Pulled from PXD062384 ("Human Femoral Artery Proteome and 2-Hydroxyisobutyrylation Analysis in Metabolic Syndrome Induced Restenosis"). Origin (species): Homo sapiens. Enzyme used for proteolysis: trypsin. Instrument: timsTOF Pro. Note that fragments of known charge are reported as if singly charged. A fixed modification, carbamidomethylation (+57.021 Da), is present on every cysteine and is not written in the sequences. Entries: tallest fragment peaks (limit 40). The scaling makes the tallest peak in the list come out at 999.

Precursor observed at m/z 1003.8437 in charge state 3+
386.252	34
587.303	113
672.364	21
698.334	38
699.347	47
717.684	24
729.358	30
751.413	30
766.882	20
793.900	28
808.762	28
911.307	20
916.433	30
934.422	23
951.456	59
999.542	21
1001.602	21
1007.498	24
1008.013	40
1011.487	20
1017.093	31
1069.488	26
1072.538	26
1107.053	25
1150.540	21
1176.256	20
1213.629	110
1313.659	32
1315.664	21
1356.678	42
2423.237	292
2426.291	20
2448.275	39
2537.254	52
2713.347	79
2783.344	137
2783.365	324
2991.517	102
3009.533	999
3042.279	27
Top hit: LLASSDPLAQIAEDKPYAELWMGTHPR
Posterior probability: 90%
PTMs: none
Elemental formula: C135H209N35O41S
Calculated monoisotopic mass: 3008.5066 Da
Explained intensity: 55%
Species: Homo sapiens
Neutral mass: 3008.509 Da
Marked peaks: {"3009.53": "p", "2423.24": "y21", "2783.34": "y25", "587.30": "b6", "1356.68": "y24^2+", "698.33": "y6", "729.36": "y12^2+", "1107.05": "y19^2+", "1007.50": "y17^2+"}